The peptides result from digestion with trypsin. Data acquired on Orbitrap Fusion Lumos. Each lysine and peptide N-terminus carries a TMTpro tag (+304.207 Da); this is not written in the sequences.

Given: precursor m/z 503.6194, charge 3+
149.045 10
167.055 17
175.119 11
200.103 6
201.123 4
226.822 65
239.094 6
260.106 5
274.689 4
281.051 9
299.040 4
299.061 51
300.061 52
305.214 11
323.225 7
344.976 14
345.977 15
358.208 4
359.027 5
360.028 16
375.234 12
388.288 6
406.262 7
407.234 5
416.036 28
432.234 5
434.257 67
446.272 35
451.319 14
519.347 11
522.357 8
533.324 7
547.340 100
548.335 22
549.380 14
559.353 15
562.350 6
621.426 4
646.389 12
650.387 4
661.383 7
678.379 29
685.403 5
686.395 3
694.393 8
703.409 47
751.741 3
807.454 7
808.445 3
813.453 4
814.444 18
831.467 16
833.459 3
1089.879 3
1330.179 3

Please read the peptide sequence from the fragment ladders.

Converting the precursor at m/z 503.6194 (3+) to neutral mass gives 1507.836 Da.

The y ladder begins at 19.018 (water plus a proton) and is read from the C-terminus:
y1 175.119: +156.101 = R
y3 375.234: +200.115 = a gap that could be L/I + S, or T + V
y4 446.272: +71.038 = A
y5 559.353: +113.081 = L/I
y6 646.389: +87.036 = S
y7 703.409: +57.020 = G
y8 831.467: +128.058 = Q
The last y ion falls 677.38 short of MH+, which corresponds to a gap that this step does not resolve

b series (read from the N-terminus; start 1.007, a proton):
b1 434.257: +433.250 = E with the terminal +304.21
b2 547.340: +113.083 = L/I
b3 678.379: +131.039 = M

These singly charged ions give only part of the sequence: ELMQGSLA[gap 200.115]R. L stands for leucine or isoleucine, which have the same mass.

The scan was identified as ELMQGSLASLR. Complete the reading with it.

200.115 Da is SL, whose residues add up to 200.116.
Peptide mass: 1507.835 Da (calculated).

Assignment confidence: near certain, 99%
Peak assignments: 175.119 (y1), 375.234 (y3), 446.272 (y4), 559.353 (y5), 646.389 (y6), 703.409 (y7), 831.467 (y8), 434.257 (b1), 547.340 (b2), 678.379 (b3), 358.208 (y3-NH3), 685.403 (y7-H2O), 813.453 (y8-H2O), 814.444 (y8-NH3), 407.234 (y8-H2O^2), 406.262 (a1), 519.347 (a2), 650.387 (a3), 201.123 (SL internal), 260.106 (MQ internal), 305.214 (intact tag)